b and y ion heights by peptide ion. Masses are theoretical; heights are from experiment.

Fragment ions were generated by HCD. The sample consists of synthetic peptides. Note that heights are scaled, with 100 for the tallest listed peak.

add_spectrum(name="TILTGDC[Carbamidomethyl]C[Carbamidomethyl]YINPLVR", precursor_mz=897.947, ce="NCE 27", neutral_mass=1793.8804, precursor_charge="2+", ions=[(175.119, 28, "y1"), (215.139, 100, "b2"), (274.187, 10, "y2"), (328.223, 24, "b3"), (387.271, 7, "y3"), (429.271, 16, "b4"), (484.324, 84, "y4"), (598.367, 70, "y5"), (601.319, 5, "b6"), (711.451, 31, "y6"), (734.340, 37, "y12^2+"), (790.882, 56, "y13^2+"), (874.515, 27, "y7"), (1034.545, 31, "y8"), (1084.444, 5, "b9"), (1194.576, 31, "y9"), (1309.603, 18, "y10"), (1366.624, 68, "y11"), (1467.672, 66, "y12"), (1580.756, 25, "y13")])

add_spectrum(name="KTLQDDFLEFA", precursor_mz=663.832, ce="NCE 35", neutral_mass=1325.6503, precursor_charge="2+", ions=[(230.150, 2, "b2"), (237.123, 100, "y2"), (343.234, 2, "b3"), (351.177, 2, "b6^2+"), (366.166, 2, "y3"), (471.293, 4, "b4"), (586.320, 10, "b5"), (701.346, 21, "b6"), (848.415, 49, "b7"), (961.499, 36, "b8"), (1090.542, 54, "b9")])

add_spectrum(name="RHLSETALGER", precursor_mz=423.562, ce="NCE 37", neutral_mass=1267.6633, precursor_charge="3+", ions=[(147.587, 11, "b2^2+"), (175.119, 83, "y1"), (204.129, 10, "b3^2+"), (237.637, 2, "y4^2+"), (247.645, 31, "b4^2+"), (294.167, 84, "b2"), (304.162, 5, "y2"), (312.167, 13, "b5^2+"), (361.183, 100, "y3"), (362.690, 6, "b6^2+"), (407.251, 29, "b3"), (474.267, 90, "y4"), (483.262, 4, "b9^2+"), (494.283, 22, "b4"), (545.304, 58, "y5"), (623.326, 37, "b5"), (646.352, 33, "y6"), (724.374, 17, "b6"), (775.394, 7, "y7"), (795.411, 10, "b7"), (862.427, 6, "y8")])